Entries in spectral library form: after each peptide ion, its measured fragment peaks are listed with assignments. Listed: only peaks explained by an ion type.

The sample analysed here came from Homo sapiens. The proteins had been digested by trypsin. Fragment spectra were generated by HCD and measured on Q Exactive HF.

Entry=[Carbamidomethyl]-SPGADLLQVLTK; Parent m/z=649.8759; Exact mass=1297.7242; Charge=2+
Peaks
m/z 101.071 (202) "immonium Q"
m/z 117.067 (580) "a1"
m/z 129.103 (431) "y1-H2O"
m/z 130.086 (260) "y1-NH3"
m/z 147.113 (423) "y1"
m/z 214.121 (368) "a2"
m/z 224.105 (180) "b2-H2O"
m/z 226.120 (189) "internal PGA"
m/z 242.112 (258) "b2"
m/z 248.162 (430) "y2"
m/z 341.148 (233) "internal PGAD"
m/z 361.244 (302) "y3"
m/z 460.314 (259) "y4"
m/z 577.846 (1000) "y11++"
m/z 588.372 (313) "y5"
m/z 701.464 (414) "y6"
m/z 929.565 (484) "y8"
m/z 1000.598 (254) "y9"
m/z 1057.623 (890) "y10"
m/z 1154.670 (241) "y11"
Confidence: high, 85%